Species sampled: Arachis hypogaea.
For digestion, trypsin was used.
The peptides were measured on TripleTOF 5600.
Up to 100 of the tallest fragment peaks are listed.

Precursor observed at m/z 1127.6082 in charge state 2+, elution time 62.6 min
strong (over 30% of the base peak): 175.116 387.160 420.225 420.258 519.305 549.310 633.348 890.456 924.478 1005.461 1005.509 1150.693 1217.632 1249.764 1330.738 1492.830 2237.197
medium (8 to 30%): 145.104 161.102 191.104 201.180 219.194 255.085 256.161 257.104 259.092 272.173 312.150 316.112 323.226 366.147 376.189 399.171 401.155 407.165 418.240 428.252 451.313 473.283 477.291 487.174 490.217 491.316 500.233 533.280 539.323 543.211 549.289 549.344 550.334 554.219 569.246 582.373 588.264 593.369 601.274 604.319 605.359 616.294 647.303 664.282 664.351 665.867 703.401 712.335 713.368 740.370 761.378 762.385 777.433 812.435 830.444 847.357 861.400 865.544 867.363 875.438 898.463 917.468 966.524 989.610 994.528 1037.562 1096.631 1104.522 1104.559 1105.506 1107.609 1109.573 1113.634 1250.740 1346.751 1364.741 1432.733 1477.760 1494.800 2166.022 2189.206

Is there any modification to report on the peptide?
Yes, record an iTRAQ 8-plex tag on the N-terminus.

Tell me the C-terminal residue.
R, that is, arginine.

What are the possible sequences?
  [iTRAQ8plex]-DVNEQDVLLFIDNIFR 0.99

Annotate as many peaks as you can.
y4 (549.31), b6 (1005.46), b9 (1330.74), b3 (633.35), b5 (890.46), y12 (1492.83), b2 (519.31), y7 (924.48), y1 (175.12), b8 (1217.63), b4 (762.39), y8 (1037.56), y6 (777.43), b10 (1477.76), b7 (1104.56), y5 (664.35), y5-NH3 (647.30), y11 (1364.74), a2 (491.32), y11-H2O (1346.75), y3-NH3 (418.24), internal NEQD (487.17), a3 (605.36)